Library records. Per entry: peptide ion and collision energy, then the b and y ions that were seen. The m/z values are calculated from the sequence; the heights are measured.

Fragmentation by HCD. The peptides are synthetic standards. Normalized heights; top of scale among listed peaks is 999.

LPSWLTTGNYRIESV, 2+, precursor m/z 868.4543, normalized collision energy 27
118.086 14 y1
205.118 56 y2
211.144 135 b2
298.176 158 b3
334.161 28 y3
447.245 17 y4
484.255 431 b4
597.340 232 b5
603.346 89 y5
626.830 13 y11++
645.336 77 b11++
698.387 76 b6
701.878 65 b12++
719.870 40 y12++
766.399 369 b13++
766.409 369 y6
799.435 38 b7
809.915 128 b14++
811.912 719 y14++
856.456 19 b8
880.452 89 y7
937.474 415 y8
970.499 12 b9
1038.521 428 y9
1133.563 13 b10
1139.569 999 y10
1252.653 474 y11
1289.664 31 b11
1402.748 24 b12
1438.733 112 y12
1525.765 217 y13
1531.790 12 b13
1622.817 28 y14

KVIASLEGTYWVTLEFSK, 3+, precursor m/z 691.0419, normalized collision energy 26
147.113 167 y1
234.145 113 y2
381.213 143 y3
412.292 109 b4
505.271 199 y8++
510.256 200 y4
612.408 137 b6
623.340 265 y5
624.835 86 b11++
724.388 999 y6
741.451 83 b7
781.435 79 b14++
798.472 96 b8
823.456 813 y7
899.520 327 b9
1009.535 549 y8
1062.583 490 b10
1172.599 146 y9
1248.662 184 b11

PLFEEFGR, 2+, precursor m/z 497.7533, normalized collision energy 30
175.119 19 y1
211.144 275 b2
232.140 15 y2
358.213 37 b3
379.209 73 y3
392.685 11 y6++
449.227 5 y7++
487.255 16 b4
508.251 109 y4
616.298 6 b5
637.294 230 y5
763.366 2 b6
784.362 999 y6
897.446 375 y7

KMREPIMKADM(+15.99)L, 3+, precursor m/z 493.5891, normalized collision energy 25
132.102 478 y1
273.147 161 b4++
279.137 178 y2
321.673 36 b5++
378.215 443 b6++
443.736 111 b7++
467.740 84 y8++
543.302 70 b9++
545.286 83 b4
593.296 103 y5
600.815 430 b10++
610.312 121 y10++
642.339 187 b5
674.333 830 b11++
675.833 999 y11++
724.337 361 y6
755.423 73 b6
837.421 41 y7
934.474 42 y8

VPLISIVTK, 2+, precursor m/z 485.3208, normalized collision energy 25
147.113 9 y1
197.128 69 b2
248.160 16 y2
274.176 1 y5++
310.213 26 b3
330.718 1 y6++
347.229 7 y3
387.260 11 y7++
423.297 13 b4
435.787 999 y8++
460.313 6 y4
510.329 3 b5
547.345 67 y5
623.413 8 b6
660.429 105 y6
722.481 4 b7
773.513 140 y7
823.529 1 b8
870.566 71 y8

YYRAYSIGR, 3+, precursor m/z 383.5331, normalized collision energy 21
173.116 18 y3++
175.119 14 y1
216.632 27 y4++
232.140 199 y2
242.121 10 b3++
277.640 16 b4++
298.164 6 y5++
327.134 11 b2
345.224 166 y3
359.171 27 b5++
402.687 17 b6++
411.733 272 y7++
432.257 312 y4
459.229 2 b7++
483.235 19 b3
493.264 999 y8++
554.272 63 b4
595.320 21 y5
666.357 11 y6
717.336 54 b5
804.367 70 b6

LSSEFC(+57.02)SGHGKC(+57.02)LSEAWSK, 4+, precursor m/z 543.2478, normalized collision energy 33
147.113 278 y1
201.123 434 b2
234.145 377 y2
420.224 180 y3
491.261 194 y4
536.242 148 y14+++
554.776 78 y9++
583.287 150 y10++
620.304 203 y5
651.817 138 y11++
657.289 326 y17+++
675.293 155 b18+++
675.782 165 b12++
680.327 235 y12++
686.300 169 y18+++
707.336 350 y6
723.843 506 y13++
803.859 834 y14++
820.420 123 y7
877.393 999 y15++
941.914 249 y16++
980.451 152 y8
1165.567 84 y10

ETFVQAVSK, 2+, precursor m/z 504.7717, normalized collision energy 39
147.113 250 y1
231.098 108 b2
234.145 999 y2
316.192 10 y6++
333.213 359 y3
378.166 18 b3
404.250 513 y4
532.309 507 y5
631.377 512 y6
778.446 167 y7

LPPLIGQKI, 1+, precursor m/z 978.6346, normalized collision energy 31
211.144 302 b2
260.197 84 y2
308.197 287 b3
421.281 628 b4
445.277 282 y4
534.365 323 b5
558.361 158 y5
591.386 113 b6
719.445 246 b7
768.498 298 y7
847.540 181 b8
865.551 999 y8

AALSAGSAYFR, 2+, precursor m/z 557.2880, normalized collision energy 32
143.081 160 b2
175.119 71 y1
256.166 130 b3
322.187 32 y2
343.198 75 b4
386.193 4 y7++
414.235 22 b5
429.709 11 y8++
485.251 56 y3
486.251 38 y9++
556.288 89 y4
643.320 130 y5
700.341 834 y6
771.378 690 y7
858.410 999 y8
971.495 149 y9

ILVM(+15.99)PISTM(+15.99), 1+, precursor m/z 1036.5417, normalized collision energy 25
166.053 13 y1
227.175 17 b2
267.101 15 y2
326.244 53 b3
354.133 49 y3
467.217 8 y4
473.279 203 b4
564.270 999 y5
570.332 66 b5
683.416 290 b6
711.305 215 y6
770.448 82 b7
810.374 67 y7
871.496 68 b8
923.458 10 y8

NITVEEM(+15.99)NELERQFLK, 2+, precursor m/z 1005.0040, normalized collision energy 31
147.113 288 y1
228.134 999 b2
260.197 329 y2
329.182 517 b3
407.265 158 y3
428.250 99 b4
535.324 79 y4
557.293 150 b5
662.340 58 y10++
686.336 66 b6
691.425 414 y5
726.861 156 y11++
737.846 62 b12++
791.383 140 y12++
801.875 39 b13++
820.468 197 y6
840.917 180 y13++
875.409 66 b14++
891.441 523 y14++
933.552 321 y7
1062.594 176 y8
1076.456 61 b9
1176.637 334 y9
1323.673 206 y10
1452.715 280 y11
1474.684 45 b12
1581.758 400 y12
1602.743 66 b13
1680.826 160 y13
1749.811 50 b14
1781.874 206 y14

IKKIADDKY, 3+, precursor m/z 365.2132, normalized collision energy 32
182.081 999 y1
242.186 332 b2
310.176 855 y2
370.281 495 b3
392.732 38 b7++
425.203 885 y3
426.727 241 y7++
483.365 74 b4
490.774 699 y8++
540.230 547 y4
611.267 918 y5
669.429 77 b6
724.351 804 y6
852.446 628 y7

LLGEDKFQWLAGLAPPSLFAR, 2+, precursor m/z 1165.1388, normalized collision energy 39
175.119 337 y1
227.175 226 b2
246.156 55 y2
284.197 153 b3
393.224 83 y3
413.239 57 b4
506.309 83 y4
528.266 65 b5
593.341 78 y5
656.361 116 b6
690.393 136 y6
787.446 999 y7
803.430 138 b7
820.446 42 b15++
858.483 430 y8
931.488 86 b8
971.567 137 y9
1028.589 571 y10
1099.626 766 y11
1212.710 509 y12
1398.789 387 y13
1526.848 172 y14
1673.916 136 y15